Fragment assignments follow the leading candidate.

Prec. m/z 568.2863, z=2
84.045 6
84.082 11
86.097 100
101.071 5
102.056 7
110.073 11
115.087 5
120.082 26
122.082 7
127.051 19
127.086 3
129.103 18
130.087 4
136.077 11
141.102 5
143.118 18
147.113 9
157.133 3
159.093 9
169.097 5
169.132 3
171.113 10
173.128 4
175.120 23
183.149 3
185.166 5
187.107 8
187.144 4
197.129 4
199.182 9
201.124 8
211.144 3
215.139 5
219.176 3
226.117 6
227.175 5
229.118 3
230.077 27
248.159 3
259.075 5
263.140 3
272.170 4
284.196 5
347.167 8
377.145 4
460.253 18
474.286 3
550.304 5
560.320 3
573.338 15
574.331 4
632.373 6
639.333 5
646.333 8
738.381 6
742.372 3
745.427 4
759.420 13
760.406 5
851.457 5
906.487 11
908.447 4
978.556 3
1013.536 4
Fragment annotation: y1 175.120, y3 347.167, y4 460.253, y5 573.338, y6 759.420, y7 906.487, b2 230.077, b3 377.145, LG-28 internal 143.118, LG internal 171.113, LL-28 internal 199.182, LL internal 227.175, LLG internal 284.196, imm(L/I) 86.097, imm(F) 120.082, imm(W) 159.093
Putative peptide: (cam)-GDFWLLGDR (70%)
Observed mass: 1134.558 Da

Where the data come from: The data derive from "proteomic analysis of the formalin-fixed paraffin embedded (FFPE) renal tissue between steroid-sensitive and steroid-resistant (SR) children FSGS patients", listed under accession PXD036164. Source organism: Homo sapiens. The sample: material: kidney biopsy, formalin-fixed paraffin-embedded; clinical group: focal segmental glomerulosclerosis (children). Proteins were subjected to digestion with trypsin. Mass spectrometer: Q Exactive HF. Fragmentation method: HCD.